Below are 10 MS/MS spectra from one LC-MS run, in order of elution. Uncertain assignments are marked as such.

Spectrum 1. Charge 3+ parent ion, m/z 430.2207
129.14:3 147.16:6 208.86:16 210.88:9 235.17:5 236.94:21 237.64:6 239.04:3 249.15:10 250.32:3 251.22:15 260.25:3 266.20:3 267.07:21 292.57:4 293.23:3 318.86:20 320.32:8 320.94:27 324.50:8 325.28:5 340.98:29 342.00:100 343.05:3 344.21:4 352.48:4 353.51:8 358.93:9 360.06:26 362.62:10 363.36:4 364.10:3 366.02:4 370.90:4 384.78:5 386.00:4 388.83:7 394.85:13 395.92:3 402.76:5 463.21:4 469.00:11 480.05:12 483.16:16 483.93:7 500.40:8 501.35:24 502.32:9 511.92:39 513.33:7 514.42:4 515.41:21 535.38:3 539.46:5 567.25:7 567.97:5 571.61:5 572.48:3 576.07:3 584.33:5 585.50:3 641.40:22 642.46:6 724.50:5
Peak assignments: 342.00: y10^3, 511.92: y10^2, 501.35: b4, 641.40: y7, 267.07: b2, 515.41: b10^2, 483.16: b4-H2O, 251.22: b4^2, 394.85: y8^2, 249.15: b2-H2O, 502.32: b4 iso1, 353.51: b6^2, 513.33: y5, 642.46: y7 iso1, 147.16: y1, 584.33: y6, 463.21: y9^2, 260.25: y2, 364.10: b3
What it could be:
#1 HQ[+0.9840]PHM[+15.9949]GAGPVIK	0.95
Formula: C56H89N17O16S | Monoisotopic mass: 1287.6394 Da | Protein: M18 family aminopeptidase (MXAN_2382, Q1D9S1) | Residues the ladder does not order: H1-Q2, G8-V10

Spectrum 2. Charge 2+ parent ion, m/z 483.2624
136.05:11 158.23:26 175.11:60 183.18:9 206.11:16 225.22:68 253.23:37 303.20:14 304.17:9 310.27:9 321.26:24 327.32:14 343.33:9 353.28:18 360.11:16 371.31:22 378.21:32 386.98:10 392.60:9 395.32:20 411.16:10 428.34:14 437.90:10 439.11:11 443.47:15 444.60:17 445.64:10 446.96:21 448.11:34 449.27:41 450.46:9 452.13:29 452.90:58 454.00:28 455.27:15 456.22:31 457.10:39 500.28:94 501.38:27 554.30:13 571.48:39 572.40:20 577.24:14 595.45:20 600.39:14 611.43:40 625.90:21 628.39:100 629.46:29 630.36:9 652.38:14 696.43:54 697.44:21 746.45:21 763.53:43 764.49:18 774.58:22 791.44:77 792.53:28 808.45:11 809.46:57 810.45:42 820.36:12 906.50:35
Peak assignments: 628.39: b6, 500.28: b4, 791.44: b7, 175.11: y1, 809.46: y7, 696.43: y6, 571.48: b5, 253.23: b2-NH3, 629.46: b6 iso1, 792.53: b7 iso1, 501.38: b4 iso1, 371.31: b3, 697.44: y6 iso1, 595.45: y5, 395.32: y3, 353.28: b3-H2O, 600.39: a6, 554.30: b5-NH3, 136.05: imm Y, 343.33: a3
What it could be:
#1 RLTQ[+0.9840]AGYR	0.99
Formula: C41H68N14O13 | Monoisotopic mass: 964.5090 Da | Protein: M18 family aminopeptidase (MXAN_2382, Q1D9S1) | Residues the ladder does not order: none

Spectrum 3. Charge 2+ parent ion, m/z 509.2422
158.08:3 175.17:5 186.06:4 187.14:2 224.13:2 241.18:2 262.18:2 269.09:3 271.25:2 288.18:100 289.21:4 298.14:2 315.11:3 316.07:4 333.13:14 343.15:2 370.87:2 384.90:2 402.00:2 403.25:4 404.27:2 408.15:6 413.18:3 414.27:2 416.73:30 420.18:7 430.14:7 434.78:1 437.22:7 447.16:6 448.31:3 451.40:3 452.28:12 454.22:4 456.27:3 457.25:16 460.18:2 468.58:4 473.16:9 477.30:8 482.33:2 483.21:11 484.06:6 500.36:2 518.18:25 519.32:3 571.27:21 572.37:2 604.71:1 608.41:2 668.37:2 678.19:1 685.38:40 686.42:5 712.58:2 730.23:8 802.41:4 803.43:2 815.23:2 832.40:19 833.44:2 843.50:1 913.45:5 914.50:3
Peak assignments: 288.18: y2, 685.38: y6, 416.73: y7^2, 518.18: b5, 571.27: y5, 832.40: y7, 333.13: b3, 452.28: y8^2, 483.21: y4-NH3, 730.23: b7, 430.14: b4-NH3, 447.16: b4, 175.17: y1, 686.42: y6 iso1, 186.06: b2, 403.25: y3, 316.07: b3-NH3, 315.11: b3-H2O, 519.32: b5 iso1, 572.37: y5 iso1, 833.44: y7 iso1
What it could be:
#1 NAM[+15.9949]NAPDLR	0.99
Formula: C40H68N14O15S | Monoisotopic mass: 1016.4709 Da | Protein: Lipoprotein (MXAN_5683, Q1D0K2) | Residues the ladder does not order: none

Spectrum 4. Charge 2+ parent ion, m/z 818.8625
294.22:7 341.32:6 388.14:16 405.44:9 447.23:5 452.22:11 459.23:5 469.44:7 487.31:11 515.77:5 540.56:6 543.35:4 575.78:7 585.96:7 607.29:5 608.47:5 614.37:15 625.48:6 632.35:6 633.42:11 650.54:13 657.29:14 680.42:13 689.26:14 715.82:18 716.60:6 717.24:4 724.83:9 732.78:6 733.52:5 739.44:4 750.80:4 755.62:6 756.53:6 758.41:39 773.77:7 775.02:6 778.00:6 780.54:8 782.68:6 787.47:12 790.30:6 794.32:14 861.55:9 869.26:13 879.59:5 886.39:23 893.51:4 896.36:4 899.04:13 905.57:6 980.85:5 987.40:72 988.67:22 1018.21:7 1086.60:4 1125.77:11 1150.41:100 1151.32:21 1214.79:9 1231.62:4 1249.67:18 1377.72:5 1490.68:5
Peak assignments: 1150.41: y9, 987.40: y8, 758.41: y6, 886.39: y7, 1151.32: y9 iso1, 715.82: y12-H2O^2, 1249.67: y10, 388.14: b4, 657.29: y5, 689.26: y11^2, 680.42: y11-H2O^2, 869.26: y7-NH3, 650.54: b6, 487.31: b5, 633.42: b6-NH3, 861.55: b8-H2O, 724.83: y12^2, 1214.79: b11, 469.44: b5-H2O, 575.78: y9^2, 294.22: y2, 632.35: b6-H2O, 625.48: y10^2, 1490.68: b13, 879.59: b8, 1377.72: y11, 733.52: b7-H2O, 459.23: a5, 1231.62: y10-H2O
What it could be:
#1 TSAQVYTQTM[+31.9898]AEM[+15.9949]K	0.85
Formula: C66H109N17O27S2 | Monoisotopic mass: 1635.7120 Da | Protein: Lipoprotein (MXAN_4984, Q1D2I3) | Residues the ladder does not order: T1-S2, M10-A11

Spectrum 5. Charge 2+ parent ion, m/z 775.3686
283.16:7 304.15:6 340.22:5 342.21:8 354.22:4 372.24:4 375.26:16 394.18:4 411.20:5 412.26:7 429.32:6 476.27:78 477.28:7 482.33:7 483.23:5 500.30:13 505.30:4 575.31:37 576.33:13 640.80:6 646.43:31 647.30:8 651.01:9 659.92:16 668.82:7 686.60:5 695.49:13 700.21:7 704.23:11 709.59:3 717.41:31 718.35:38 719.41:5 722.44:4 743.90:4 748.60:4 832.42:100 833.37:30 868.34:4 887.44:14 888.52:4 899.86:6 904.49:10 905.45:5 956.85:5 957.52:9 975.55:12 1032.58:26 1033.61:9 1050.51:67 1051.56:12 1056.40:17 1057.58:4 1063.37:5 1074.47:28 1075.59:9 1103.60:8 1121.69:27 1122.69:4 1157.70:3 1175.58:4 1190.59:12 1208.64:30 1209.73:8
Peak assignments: 832.42: y8, 476.27: y4, 1050.51: y9, 718.35: b7, 575.31: y5, 717.41: y7, 646.43: y6, 1208.64: y11, 1074.47: b11, 1121.69: y10, 1032.58: y9-H2O, 659.92: y12-H2O^2, 375.26: y3, 887.44: b9-NH3, 576.33: y5 iso1, 500.30: b6, 695.49: y13-H2O^2, 975.55: b10, 1190.59: y11-H2O, 1051.56: y9 iso1, 704.23: y13^2, 904.49: b9, 1033.61: y9-H2O iso1, 1075.59: b11 iso1, 957.52: b10-H2O, 1209.73: y11 iso1, 647.30: y6 iso1, 342.21: b4, 1103.60: y10-H2O, 412.26: b5-NH3, 477.28: y4 iso1, 668.82: y12^2, 482.33: b6-H2O, 429.32: b5, 304.15: y2, 719.41: b7 iso1, 905.45: b9 iso1, 411.20: b5-H2O, 1175.58: b12, 1122.69: y10 iso1, 888.52: b9-NH3 iso1, 1157.70: b12-H2O
What it could be:
#1 AAAQSAW[+31.9898]DAAVTAER	0.90
Formula: C64H100N20O25 | Monoisotopic mass: 1548.7168 Da | Protein: Lipoprotein (MXAN_1689, Q1DBN2) | Residues the ladder does not order: E14-R15

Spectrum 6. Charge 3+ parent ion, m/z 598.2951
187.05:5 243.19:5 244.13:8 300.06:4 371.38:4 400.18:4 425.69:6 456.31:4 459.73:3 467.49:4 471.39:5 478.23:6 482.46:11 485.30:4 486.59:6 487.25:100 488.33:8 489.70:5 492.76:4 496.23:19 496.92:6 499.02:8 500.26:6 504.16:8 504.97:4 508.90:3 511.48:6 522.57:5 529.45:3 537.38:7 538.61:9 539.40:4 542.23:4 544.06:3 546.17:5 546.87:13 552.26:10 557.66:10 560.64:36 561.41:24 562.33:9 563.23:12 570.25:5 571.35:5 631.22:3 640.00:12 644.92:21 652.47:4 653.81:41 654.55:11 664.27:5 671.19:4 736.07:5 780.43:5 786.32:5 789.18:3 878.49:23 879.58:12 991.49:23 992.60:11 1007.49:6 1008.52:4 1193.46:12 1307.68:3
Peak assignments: 487.25: y5, 653.81: b12^2, 644.92: b12-H2O^2, 1193.46: b11, 244.13: b2, 504.16: b9^2, 488.33: y5 iso1, 1007.49: b9, 786.32: y8, 1008.52: b9 iso1, 529.45: y11^2
What it could be:
#1 KDETDFTVADAIPGSAR	0.70

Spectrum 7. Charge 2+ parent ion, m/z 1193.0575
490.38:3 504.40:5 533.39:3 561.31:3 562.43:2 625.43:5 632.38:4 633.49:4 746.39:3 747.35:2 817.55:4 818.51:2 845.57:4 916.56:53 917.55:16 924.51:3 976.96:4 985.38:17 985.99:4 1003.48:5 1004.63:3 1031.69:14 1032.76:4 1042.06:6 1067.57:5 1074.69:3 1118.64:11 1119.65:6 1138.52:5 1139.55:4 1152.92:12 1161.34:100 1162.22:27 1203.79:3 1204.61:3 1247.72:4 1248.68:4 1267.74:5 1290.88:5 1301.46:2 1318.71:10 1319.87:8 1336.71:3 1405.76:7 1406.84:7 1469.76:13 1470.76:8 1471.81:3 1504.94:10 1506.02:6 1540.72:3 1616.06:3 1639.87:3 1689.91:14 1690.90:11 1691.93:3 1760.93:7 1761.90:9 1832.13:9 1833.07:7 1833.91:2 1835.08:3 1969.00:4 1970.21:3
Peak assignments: 916.56: y8, 985.38: y18^2, 917.55: y8 iso1, 1031.69: y9, 1689.91: y15, 1469.76: b14, 1118.64: y10, 1690.90: y15 iso1, 1504.94: y13, 1318.71: y12, 1832.13: y17, 1761.90: y16 iso1, 1319.87: y12 iso1, 1470.76: b14 iso1, 1760.93: y16, 1833.07: y17 iso1, 1506.02: y13 iso1, 1119.65: y10 iso1, 504.40: y4, 1138.52: b11, 625.43: b6, 1067.57: b10, 1267.74: b12, 1247.72: y11, 1032.76: y9 iso1, 1139.55: b11 iso1, 1248.68: y11 iso1, 845.57: y7, 1969.00: y18, 1639.87: b16, 746.39: y6, 1336.71: b13-H2O, 1540.72: b15
What it could be:
#1 GM[+15.9949]VLHAAGQWAESN[+0.9840]AVLEEAER	0.99
Formula: C101H157N29O36S | Monoisotopic mass: 2384.1067 Da | Protein: Lipoprotein (MXAN_5683, Q1D0K2) | Residues the ladder does not order: G1-L4, G8-Q9, L17-E18, E19-R22

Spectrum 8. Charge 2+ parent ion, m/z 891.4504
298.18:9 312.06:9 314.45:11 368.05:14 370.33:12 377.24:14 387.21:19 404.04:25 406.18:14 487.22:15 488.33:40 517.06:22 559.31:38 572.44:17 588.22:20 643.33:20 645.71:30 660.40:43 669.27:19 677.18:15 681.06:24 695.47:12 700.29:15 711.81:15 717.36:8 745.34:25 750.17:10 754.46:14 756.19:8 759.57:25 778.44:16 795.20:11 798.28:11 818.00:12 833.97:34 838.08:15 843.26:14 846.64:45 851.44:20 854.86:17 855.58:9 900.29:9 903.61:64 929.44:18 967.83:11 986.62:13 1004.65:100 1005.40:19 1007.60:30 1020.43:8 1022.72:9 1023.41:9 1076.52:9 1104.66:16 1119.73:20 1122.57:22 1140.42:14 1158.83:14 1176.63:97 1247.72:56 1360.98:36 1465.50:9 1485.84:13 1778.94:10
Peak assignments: 1004.65: y10, 1176.63: y12, 903.61: y9, 1247.72: y13, 846.64: y8, 660.40: y6, 488.33: y4, 559.31: y5, 1360.98: y14, 404.04: b3-H2O, 759.57: y7, 681.06: y14^2, 1122.57: b11, 588.22: b5-H2O, 1119.73: y11, 387.21: y3, 778.44: b7, 1104.66: b11-H2O, 986.62: y10-H2O, 370.33: y3-NH3, 1023.41: b10
What it could be:
#1 Q[+0.9840]YELAGDTGSVTATLVR	0.99
Formula: C76H124N20O29 | Monoisotopic mass: 1780.8843 Da | Protein: Phytase (MXAN_5326, Q1D1J7) | Residues the ladder does not order: Q1-E3, L15-R17

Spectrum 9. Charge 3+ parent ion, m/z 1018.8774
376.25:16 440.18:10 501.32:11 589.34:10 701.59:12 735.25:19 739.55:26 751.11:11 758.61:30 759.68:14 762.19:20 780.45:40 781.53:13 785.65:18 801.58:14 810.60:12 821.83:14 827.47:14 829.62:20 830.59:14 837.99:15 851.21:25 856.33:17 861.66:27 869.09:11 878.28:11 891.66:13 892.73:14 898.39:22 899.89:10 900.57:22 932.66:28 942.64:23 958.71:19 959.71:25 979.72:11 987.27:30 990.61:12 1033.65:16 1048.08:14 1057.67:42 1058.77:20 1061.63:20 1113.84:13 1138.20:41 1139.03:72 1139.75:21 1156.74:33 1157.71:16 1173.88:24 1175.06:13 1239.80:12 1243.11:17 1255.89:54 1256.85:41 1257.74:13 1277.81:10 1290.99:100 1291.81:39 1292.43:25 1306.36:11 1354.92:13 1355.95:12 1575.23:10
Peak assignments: 1290.99: y25^2, 1255.89: y12, 1057.67: y10, 1138.20: y22^2, 1256.85: y12 iso1, 780.45: b7, 1156.74: y11, 758.61: y7, 851.21: b16^2, 1173.88: y23^2, 900.57: b17^2, 829.62: y8, 1061.63: b10, 1058.77: y10 iso1, 785.65: b15-H2O^2, 376.25: b3, 1157.71: y11 iso1, 759.68: y7 iso1, 781.53: b7 iso1, 891.66: y17^2 or b17-H2O^2, 1113.84: b21^2, 1354.92: y13, 990.61: b9, 1355.95: y13 iso1, 701.59: y6, 501.32: y4, 1277.81: b25^2
What it could be:
#1 YPDVPHAPLAPDEGQLVVVVEAGLSPEKQ	0.90
Formula: C138H216N34O44 | Monoisotopic mass: 3053.5710 Da | Protein: Lipoprotein (MXAN_5683, Q1D0K2) | Residues the ladder does not order: Y1-D3, P5-H6, P8-L9, P11-L16, V20-E21, L24-S25, P26-Q29

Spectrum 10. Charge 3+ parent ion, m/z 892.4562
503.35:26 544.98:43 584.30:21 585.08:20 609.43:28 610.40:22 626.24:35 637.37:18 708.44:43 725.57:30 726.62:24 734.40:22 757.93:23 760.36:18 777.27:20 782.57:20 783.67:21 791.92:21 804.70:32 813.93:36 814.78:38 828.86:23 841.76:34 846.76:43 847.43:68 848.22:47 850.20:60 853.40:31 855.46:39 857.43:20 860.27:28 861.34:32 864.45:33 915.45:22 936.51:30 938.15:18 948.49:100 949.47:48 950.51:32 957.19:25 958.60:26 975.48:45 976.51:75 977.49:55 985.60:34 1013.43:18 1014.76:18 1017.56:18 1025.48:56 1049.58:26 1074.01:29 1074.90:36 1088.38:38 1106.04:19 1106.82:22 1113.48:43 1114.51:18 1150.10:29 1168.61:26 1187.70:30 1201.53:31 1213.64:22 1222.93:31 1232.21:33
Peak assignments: 976.51: y8, 847.43: y7, 1025.48: y19^2, 977.49: y8 iso1, 1074.90: y20^2, 626.24: b6, 804.70: y14^2, 861.34: y15^2, 853.40: b9, 725.57: b7, 936.51: b10-H2O, 1049.58: b11-H2O, 958.60: b19^2 or y8-H2O, 503.35: y4, 915.45: b18^2, 791.92: b16-H2O^2, 782.57: b8, 760.36: y6
What it could be:
#1 NVQANVVGATIFLEGSVESQQ[+0.9840]DLQK	0.30
#2 NVQANVVGATIFLEGSVESQ[+0.9840]QDLQK	0.30
#3 NVQANVVGATIFLEGSVESQQDLQ[+0.9840]K	0.25
Protein: Protein transporter, outer bacterial membrane secretin (Secretin) family (MXAN_3106, Q1D7R4)

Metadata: The study identifies the proteins forming slime-secreting nozzle structures in gliding myxobacteria and cyanobacteria. Nozzle-enriched fractions from cell envelopes of Myxococcus xanthus and several filamentous cyanobacteria were purified by density gradients and analysed by mass spectrometry to identify PilQ/GspD family secretins. The sample: organism: Microcoleus autumnalis (Phormidium autumnale); material: cell envelope. Digestion was done with trypsin. Fragmentation: CID; instrument: LTQ Orbitrap Elite. MS2 resolution: low (0.5 m/z tolerance).